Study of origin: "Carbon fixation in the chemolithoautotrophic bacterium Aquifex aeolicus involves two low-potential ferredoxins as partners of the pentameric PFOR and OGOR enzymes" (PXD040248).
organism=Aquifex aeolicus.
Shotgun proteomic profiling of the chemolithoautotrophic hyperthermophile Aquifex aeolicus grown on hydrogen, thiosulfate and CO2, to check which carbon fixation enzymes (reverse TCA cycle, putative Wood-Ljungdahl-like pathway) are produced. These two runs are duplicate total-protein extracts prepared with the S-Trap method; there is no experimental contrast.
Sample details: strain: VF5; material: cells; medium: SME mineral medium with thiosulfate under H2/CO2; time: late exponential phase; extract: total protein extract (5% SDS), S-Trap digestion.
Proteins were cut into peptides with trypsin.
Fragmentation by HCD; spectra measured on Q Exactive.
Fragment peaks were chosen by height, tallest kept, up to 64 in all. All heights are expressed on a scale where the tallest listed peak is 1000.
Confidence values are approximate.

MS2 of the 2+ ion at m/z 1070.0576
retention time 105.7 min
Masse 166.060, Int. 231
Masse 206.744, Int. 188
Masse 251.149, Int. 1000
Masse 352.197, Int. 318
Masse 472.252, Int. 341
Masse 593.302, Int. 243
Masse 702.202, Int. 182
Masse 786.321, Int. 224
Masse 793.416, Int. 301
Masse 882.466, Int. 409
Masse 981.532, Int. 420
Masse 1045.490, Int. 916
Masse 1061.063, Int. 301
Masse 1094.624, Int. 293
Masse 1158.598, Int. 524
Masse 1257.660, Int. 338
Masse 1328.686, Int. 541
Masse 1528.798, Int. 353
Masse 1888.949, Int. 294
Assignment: IHTSTATVAVLPEVDETDIK
P(correct): 90%
Formula: C93H155N23O34
Error: -4.7 ppm
Matched intensity: 84%
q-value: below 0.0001
Organism: Aquifex aeolicus
Measured neutral mass: 2138.101 Da
Residues whose order the peaks leave open: I1-H2, S4-A6, T7-V8, P12-K20
Fragment matches:
  251.149 b2
  352.197 b3
  593.302 b6-H2O
  793.416 b8-H2O
  882.466 b9
  981.532 b10
  1045.490 y9
  1061.063 precursor-H2O++
  1094.624 b11
  1158.598 y10
  1257.660 y11
  1328.686 y12
  1528.798 y14
  1888.949 y18